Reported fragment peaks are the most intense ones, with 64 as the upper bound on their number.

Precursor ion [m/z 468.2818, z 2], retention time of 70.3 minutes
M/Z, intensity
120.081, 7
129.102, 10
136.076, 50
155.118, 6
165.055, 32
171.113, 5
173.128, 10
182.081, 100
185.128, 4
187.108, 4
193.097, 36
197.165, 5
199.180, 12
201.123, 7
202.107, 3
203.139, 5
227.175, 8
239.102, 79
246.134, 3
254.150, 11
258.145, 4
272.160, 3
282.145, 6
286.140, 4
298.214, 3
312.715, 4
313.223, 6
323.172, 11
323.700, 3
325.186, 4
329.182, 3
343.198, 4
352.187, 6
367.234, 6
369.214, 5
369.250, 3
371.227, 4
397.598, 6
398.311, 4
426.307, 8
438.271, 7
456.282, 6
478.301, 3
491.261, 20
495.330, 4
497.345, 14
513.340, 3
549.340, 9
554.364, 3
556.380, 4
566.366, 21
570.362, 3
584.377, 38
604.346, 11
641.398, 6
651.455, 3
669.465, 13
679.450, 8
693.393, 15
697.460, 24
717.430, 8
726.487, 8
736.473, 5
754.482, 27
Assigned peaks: y1 +Y 182.08, y2 +G 239.10, y3 +L 352.19, b3 +KLA 313.22, b4 +L 426.31, b5 +A 497.35, b6 +S 584.38, b7 +L 697.46, b8 +G 754.48, b6-18 566.37, b7-18 679.45, b8-18 736.47, a4 398.31, a6 556.38, a7 669.47, a8 726.49, internal LG 171.11, internal SL-28 173.13, internal LA 185.13, internal SL 201.12, internal LAS-18 254.15, internal SLG 258.15, internal LAS 272.16, internal LAL 298.21, internal ASLG 329.18, internal ALAS 343.20, internal LALA 369.25, imm Y 136.08
Proposed sequence: KLALASLGY (99%)
PTMs: none; Monoisotopic mass: 934.5488 Da; Error: +0.3 ppm; Backbone bonds with an ion: 6 of 8; Organism: Homo sapiens; Measured neutral mass: 934.549 Da; Order not shown by the fragments: K1-A3

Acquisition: Taxonomy: Homo sapiens. Sample details: extract: HLA-I bound peptides (immunoprecipitation). No protease was used to prepare these peptides. Spectra were acquired by HCD fragmentation; the instrument was Orbitrap Fusion Lumos.